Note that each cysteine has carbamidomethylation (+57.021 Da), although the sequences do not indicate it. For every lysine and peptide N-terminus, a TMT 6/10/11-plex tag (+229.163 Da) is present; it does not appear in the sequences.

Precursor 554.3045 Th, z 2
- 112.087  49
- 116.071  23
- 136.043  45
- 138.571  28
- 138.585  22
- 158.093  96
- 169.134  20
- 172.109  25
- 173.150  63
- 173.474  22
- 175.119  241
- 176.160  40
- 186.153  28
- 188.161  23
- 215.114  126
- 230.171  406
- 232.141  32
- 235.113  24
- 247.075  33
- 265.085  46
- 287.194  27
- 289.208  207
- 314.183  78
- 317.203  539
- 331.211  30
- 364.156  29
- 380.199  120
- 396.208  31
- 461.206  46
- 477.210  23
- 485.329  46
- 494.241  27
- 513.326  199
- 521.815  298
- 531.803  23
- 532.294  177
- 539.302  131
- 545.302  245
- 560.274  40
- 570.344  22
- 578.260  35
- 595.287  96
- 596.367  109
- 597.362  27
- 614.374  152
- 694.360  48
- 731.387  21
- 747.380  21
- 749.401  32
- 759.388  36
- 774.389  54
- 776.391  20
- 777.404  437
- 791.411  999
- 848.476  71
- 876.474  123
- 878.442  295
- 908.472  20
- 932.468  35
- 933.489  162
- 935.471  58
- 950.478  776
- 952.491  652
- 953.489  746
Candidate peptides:
#1 SPVTM[Dioxidation]VGR, 0.90
Error: -1.1 ppm
Matched intensity: 56%
Backbone bonds with an ion: 7 of 7
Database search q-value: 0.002
Protein match: Uncharacterized protein (CHLRE_07g321400v5, A0A2K3DJ22)
Residues whose order the peaks leave open: none
Annotation:
mz,ion
175.119,y1
232.141,y2
331.211,y3
494.241,y4
595.287,y5
694.360,y6
791.411,y7
396.208,y7++
317.203,b1
513.326,b3
614.374,b4
777.404,b5
876.474,b6
933.489,b7
158.093,y1-NH3
215.114,y2-NH3
314.183,y3-NH3
477.210,y4-NH3
578.260,y5-NH3
774.389,y7-NH3
596.367,b4-H2O
759.388,b5-H2O
289.208,a1
485.329,a3
848.476,a6
545.302,precursor-H2O++
247.075,internal TM[Dioxidation]-H2O
265.085,internal TM[Dioxidation]
364.156,internal VTM[Dioxidation]
461.206,internal PVTM[Dioxidation]
560.274,internal PVTM[Dioxidation]V
112.087,Imm-R-NH3
230.171,intact tag

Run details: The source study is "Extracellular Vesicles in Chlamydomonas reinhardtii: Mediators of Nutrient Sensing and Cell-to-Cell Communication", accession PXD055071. Source species: Chlamydomonas reinhardtii. Conditions of this sample: material: extracellular vesicles from culture medium. Proteolytic enzyme: trypsin. Spectra were recorded on Orbitrap Fusion using HCD fragmentation.